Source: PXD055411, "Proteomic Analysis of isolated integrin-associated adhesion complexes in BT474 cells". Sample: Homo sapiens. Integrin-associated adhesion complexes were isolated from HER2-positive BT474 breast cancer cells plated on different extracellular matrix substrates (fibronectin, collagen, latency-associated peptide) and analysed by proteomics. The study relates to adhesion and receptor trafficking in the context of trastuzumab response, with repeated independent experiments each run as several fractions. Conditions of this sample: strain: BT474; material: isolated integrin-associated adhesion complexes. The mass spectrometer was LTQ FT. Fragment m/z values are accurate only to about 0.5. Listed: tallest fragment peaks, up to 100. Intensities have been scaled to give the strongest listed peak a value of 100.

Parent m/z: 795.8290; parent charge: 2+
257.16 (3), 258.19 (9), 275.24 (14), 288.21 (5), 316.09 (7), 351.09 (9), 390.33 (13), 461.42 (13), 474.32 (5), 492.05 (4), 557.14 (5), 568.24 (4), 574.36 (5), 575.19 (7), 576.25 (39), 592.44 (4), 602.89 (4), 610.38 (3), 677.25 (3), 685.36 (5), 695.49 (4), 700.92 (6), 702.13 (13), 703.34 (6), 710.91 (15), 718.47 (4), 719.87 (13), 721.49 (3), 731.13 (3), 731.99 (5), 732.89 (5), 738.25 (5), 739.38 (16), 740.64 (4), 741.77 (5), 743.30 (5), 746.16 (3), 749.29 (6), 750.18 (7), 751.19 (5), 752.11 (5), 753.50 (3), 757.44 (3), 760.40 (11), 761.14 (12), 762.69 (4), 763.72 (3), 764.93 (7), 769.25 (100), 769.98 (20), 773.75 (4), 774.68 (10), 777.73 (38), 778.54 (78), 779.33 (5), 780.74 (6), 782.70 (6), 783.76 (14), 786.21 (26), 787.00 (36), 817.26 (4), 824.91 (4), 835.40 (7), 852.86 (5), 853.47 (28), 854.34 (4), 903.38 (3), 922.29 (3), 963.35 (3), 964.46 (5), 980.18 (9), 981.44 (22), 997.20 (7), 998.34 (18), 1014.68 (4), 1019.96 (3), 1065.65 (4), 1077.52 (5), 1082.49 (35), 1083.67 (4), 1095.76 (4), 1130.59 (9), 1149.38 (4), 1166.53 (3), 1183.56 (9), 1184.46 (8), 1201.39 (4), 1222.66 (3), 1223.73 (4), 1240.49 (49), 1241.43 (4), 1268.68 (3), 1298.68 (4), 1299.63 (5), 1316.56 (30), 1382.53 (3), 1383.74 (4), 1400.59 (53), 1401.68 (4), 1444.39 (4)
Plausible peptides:
* NC[Carbamidomethyl]GEMS[Phospho]EIEAK[Oxidation]VK - 0.99
Modifications: carbamidomethylation on C2, phosphorylation on S6 and oxidation on K11; Monoisotopic mass: 1589.6467 Da; Precursor error: -2.0 ppm; Explained intensity: 18%; Cleavages seen: 4 of 12; Protein: Talin-2 (TLN2, Q9Y4G6); Organism: Homo sapiens; Measured neutral mass: 1589.643 Da
Peak assignments: [(390.33, "y3"), (461.42, "y4"), (1316.56, "y11"), (275.24, "b2"), (592.44, "b5"), (1201.39, "b10"), (981.44, "y8-H2O"), (1298.68, "y11-H2O"), (1299.63, "y11-NH3"), (257.16, "b2-H2O"), (258.19, "b2-NH3"), (574.36, "b5-H2O"), (575.19, "b5-NH3"), (903.38, "b8-H3PO4"), (1183.56, "b10-H2O"), (1130.59, "y9 or b9"), (787.00, "p-H2O++")]